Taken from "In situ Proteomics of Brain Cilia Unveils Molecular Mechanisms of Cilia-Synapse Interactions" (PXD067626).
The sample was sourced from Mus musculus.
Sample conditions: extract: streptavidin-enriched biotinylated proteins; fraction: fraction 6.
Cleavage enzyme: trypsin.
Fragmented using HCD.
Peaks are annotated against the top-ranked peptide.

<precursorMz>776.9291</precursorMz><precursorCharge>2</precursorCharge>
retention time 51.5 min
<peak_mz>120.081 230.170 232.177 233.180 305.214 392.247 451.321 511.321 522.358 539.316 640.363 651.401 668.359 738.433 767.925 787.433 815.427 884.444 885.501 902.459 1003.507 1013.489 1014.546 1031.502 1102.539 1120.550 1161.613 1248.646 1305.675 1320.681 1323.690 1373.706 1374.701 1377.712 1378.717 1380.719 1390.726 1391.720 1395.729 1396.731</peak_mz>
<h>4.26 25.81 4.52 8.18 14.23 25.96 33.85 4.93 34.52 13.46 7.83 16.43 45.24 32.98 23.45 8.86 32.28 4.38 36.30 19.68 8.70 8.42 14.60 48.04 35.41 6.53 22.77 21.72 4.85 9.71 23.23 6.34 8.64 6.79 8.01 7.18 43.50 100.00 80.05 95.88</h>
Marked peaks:
- y1 +K[+304.2071], 451.321
- y2 +A, 522.358
- y3 +E, 651.401
- y4 +S, 738.433
- y5 +F, 885.501
- y6 +E, 1014.546
- y7 +F, 1161.613
- b1 +[+304.2071]-S, 392.247
- b2 +F, 539.316
- b3 +E, 668.359
- b4 +F, 815.427
- b5 +S, 902.459
- b6 +E, 1031.502
- b7 +A, 1102.539
- b5-H2O, 884.444
- b6-H2O, 1013.489
- a2, 511.321
- a3, 640.363
- a4, 787.433
- a6, 1003.507
- parent-H2O^2+, 767.925
- immonium F, 120.081
- cleaved tag, 305.214
Peptide matches: {"[+304.2071]-SFEFSEAK[+304.2071]": "99%"}
PTMs: a TMTpro tag on the N-terminus and a TMTpro tag on K8 | Chemical formula: C59[13C]14H111N11[15N]4O21 | Precursor mass error: +0.4 ppm | Explained intensity: 52% | Bond coverage: 7 of 7 | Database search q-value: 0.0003 | Taxon: Mus musculus | Observed mass: 1551.844 Da | Order not fixed by the main ion series: none